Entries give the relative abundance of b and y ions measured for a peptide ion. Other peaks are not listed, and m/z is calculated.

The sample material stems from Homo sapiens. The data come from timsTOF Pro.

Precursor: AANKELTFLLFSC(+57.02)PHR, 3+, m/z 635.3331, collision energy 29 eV
(328.65,28) y5(2+)
(402.18,36) y6(2+)
(409.23,52) y3
(438.23,29) b8(2+)
(458.73,33) y7(2+)
(494.78,100) b9(2+)
(514.26,15) b5
(551.32,20) b10(2+)
(569.26,28) y4
(627.35,29) b6
(639.33,23) y10(2+)
(656.29,52) y5
(728.39,15) b7
(803.36,62) y6
(875.46,23) b8
(881.46,31) y14(2+)
(916.45,33) y7
(988.55,14) b9
(1029.53,6) y8
(1101.63,30) b10

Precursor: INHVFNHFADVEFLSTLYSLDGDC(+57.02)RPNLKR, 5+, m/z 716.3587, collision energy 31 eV
(365.19,78) b3
(431.72,66) b7(2+)
(472.27,41) y7(2+)
(505.25,43) b8(2+)
(529.78,20) y8(2+)
(540.77,27) b9(2+)
(558.29,50) y9(2+)
(598.29,55) b10(2+)
(611.33,22) b5
(615.80,44) y10(2+)
(627.39,12) y5
(647.82,45) b11(2+)
(672.35,45) y11(2+)
(712.34,100) b12(2+)
(715.86,71) y12(2+)
(785.88,24) b13(2+)
(797.39,75) y13(2+)
(842.42,14) b14(2+)
(853.94,16) y14(2+)
(885.93,35) b15(2+)
(904.46,36) y15(2+)
(943.53,12) y7
(947.98,27) y16(2+)
(1004.52,44) y17(2+)
(1009.50,13) b8
(1195.56,26) b10
(1294.63,6) b11
(1423.68,27) b12

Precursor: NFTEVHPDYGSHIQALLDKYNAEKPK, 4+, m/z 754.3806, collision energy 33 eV
(244.17,27) y2
(262.12,42) b2
(363.17,12) b3
(372.26,42) y3
(425.23,72) y7(2+)
(489.27,55) y8(2+)
(492.21,54) b4
(501.30,52) y4
(546.79,100) y9(2+)
(572.34,40) y5
(591.28,40) b5
(686.38,51) y6
(728.34,11) b6
(849.45,52) y7
(940.42,28) b8
(956.52,39) y17(2+)
(961.97,80) b17(2+)
(1092.57,32) y9
(1103.48,28) b9
(1144.09,13) y20(2+)
(1212.62,93) y21(2+)
(1389.77,56) y12

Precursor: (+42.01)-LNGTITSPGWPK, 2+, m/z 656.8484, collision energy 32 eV
(244.17,82) y2
(327.17,92) b3
(541.30,100) b5
(642.35,11) b6
(883.45,13) b9
(986.53,11) y9
(1043.55,60) y10
(1069.53,73) b10

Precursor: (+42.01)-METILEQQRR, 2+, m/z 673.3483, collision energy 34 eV
(303.10,87) b2
(404.15,100) b3
(517.23,59) b4
(587.34,30) y4
(630.32,35) b5
(716.38,44) y5

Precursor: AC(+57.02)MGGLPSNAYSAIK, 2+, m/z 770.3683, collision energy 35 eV
(232.08,36) b2
(477.16,31) b5
(581.33,44) y5
(590.24,60) b6
(652.37,17) y6
(950.49,100) y9
(1177.62,28) y12
(1209.50,28) b12
(1308.66,34) y13

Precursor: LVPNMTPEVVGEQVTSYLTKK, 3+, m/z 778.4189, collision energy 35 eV
(376.26,39) y3
(534.31,89) y9(2+)
(627.34,87) y11(2+)
(652.40,45) y5
(739.43,45) y6
(790.93,44) y14(2+)
(839.46,100) y15(2+)
(840.48,99) y7
(889.98,30) y16(2+)
(939.55,13) y8
(955.50,96) y17(2+)
(1012.52,75) y18(2+)
(1061.05,90) y19(2+)
(1067.61,34) y9
(1253.67,51) y11
(1352.74,93) y12
(1677.91,51) y15

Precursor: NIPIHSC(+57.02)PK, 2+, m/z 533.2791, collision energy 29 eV
(244.17,71) y2
(404.20,65) y3
(491.23,46) y4
(628.29,44) y5
(741.37,56) y6
(838.42,100) y7

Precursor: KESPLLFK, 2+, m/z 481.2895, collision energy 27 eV
(258.14,64) b2
(294.18,77) y2
(345.18,87) b3
(407.27,49) y3
(442.23,100) b4
(555.31,53) b5
(617.40,77) y5
(668.40,81) b6
(704.43,70) y6
(815.47,50) b7
(833.48,13) y7

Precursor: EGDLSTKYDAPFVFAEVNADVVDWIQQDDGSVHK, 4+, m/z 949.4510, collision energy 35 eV
(415.18,42) b4
(507.24,52) y9(2+)
(527.29,69) y5
(540.75,75) b10(2+)
(589.27,67) b11(2+)
(662.81,55) b12(2+)
(712.34,12) b13(2+)
(731.36,21) b7
(763.87,99) y13(2+)
(785.87,83) b14(2+)
(821.39,24) b15(2+)
(885.41,26) y8
(885.91,67) b16(2+)
(894.42,12) b8
(906.43,43) y16(2+)
(935.45,26) b17(2+)
(963.45,78) y17(2+)
(1009.45,12) b9
(1012.99,49) y18(2+)
(1013.46,24) y9
(1027.99,42) b19(2+)
(1077.51,44) y19(2+)
(1080.48,75) b10
(1113.03,100) y20(2+)
(1126.55,27) y10
(1177.54,38) b11
(1186.56,87) y21(2+)
(1236.10,84) y22(2+)
(1309.63,43) y23(2+)
(1312.63,21) y11
(1324.61,60) b12
(1423.67,49) b13
(1427.66,22) y12
(1625.79,13) y14

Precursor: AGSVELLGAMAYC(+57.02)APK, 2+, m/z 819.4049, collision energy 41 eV
(315.17,72) b4
(315.20,98) y3
(444.21,28) b5
(475.23,100) y4
(557.29,97) b6
(638.30,18) y5
(670.38,14) b7
(709.33,98) y6
(798.44,14) b9
(840.37,82) y7
(911.41,92) y8
(968.43,71) y9
(1081.52,68) y10
(1194.60,17) y11
(1323.64,89) y12